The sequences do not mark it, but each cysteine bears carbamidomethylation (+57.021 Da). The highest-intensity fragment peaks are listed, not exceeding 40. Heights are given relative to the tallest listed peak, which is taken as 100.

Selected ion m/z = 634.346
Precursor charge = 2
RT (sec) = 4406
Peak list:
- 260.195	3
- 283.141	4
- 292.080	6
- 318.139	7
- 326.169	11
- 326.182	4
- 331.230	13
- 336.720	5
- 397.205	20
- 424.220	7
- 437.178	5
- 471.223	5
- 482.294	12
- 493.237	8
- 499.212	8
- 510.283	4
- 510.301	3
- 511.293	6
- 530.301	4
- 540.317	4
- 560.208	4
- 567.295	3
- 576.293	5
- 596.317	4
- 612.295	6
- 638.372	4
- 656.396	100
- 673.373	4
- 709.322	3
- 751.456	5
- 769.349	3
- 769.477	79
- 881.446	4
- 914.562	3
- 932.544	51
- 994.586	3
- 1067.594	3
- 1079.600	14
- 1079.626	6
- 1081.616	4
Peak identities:
y2	260.195
y3	331.230
y6	656.396
y7	769.477
y8	932.544
y9	1079.626
y9^2	540.317
b4	499.212
b5	612.295
y6-H2O	638.372
y7-H2O	751.456
b3-H2O	318.139
a4	471.223
internal PLD	326.169
internal PLDA	397.205
internal FYL	424.220
Possible identities:
#1 TSFYLPLDAIK (confidence 0.99)
Mods: none; Elemental formula: C61H94N12O17; Share of listed intensity explained: 73%; Bond coverage: 6 of 10; Protein: Ras association domain-containing protein 5 (RASSF5, Q8WWW0); Location: 278-288; Observed mass: 1266.677 Da; Order not fixed by the main ion series: T1-S2, P6-D8, I10-K11

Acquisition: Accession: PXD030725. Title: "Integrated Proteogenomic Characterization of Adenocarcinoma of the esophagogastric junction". The sample material stems from Homo sapiens. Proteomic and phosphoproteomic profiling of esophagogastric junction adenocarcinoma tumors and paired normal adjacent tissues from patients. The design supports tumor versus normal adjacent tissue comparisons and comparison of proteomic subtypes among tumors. Conditions of this sample: material: esophagogastric junction tissue. Protease used: trypsin. Instrument | autoflex.